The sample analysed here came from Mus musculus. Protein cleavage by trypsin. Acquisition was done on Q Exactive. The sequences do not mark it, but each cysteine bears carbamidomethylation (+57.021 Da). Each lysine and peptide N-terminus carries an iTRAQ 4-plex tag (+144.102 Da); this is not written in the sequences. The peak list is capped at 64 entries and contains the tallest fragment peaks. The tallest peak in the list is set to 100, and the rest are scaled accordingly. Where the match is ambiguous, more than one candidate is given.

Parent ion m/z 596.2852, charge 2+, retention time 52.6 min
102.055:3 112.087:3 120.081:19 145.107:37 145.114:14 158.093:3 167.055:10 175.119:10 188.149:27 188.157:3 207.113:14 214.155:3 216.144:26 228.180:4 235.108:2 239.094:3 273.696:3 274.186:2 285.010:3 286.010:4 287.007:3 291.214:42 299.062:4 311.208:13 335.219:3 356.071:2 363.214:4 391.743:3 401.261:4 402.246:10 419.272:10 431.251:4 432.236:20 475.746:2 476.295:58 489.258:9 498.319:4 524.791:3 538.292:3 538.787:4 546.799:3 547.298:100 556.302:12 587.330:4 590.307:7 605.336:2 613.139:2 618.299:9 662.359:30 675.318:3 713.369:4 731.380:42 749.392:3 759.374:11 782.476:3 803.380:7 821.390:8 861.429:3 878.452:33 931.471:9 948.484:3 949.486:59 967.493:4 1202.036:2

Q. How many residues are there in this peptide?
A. 8 amino acid residues.

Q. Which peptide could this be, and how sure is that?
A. AFS(ph)GEGQK - 0.99

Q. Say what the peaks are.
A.
  102.055 immonium E
  120.081 immonium F
  188.149 a1
  216.144 b1
  274.186 y1-NH3
  291.214 y1
  335.219 a2
  363.214 b2
  401.261 y2-H2O
  402.246 y2-NH3
  419.272 y2
  432.236 b3-H3PO4
  476.295 y3
  489.258 b4-H3PO4
  547.298 prec-H3PO4^2
  587.330 y4-H2O
  605.336 y4
  618.299 b5-H3PO4
  662.359 y5
  675.318 b6-H3PO4
  731.380 y6-H3PO4
  803.380 b7-H3PO4
  878.452 y7-H3PO4

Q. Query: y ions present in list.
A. y1, y2, y3, y4 and y5.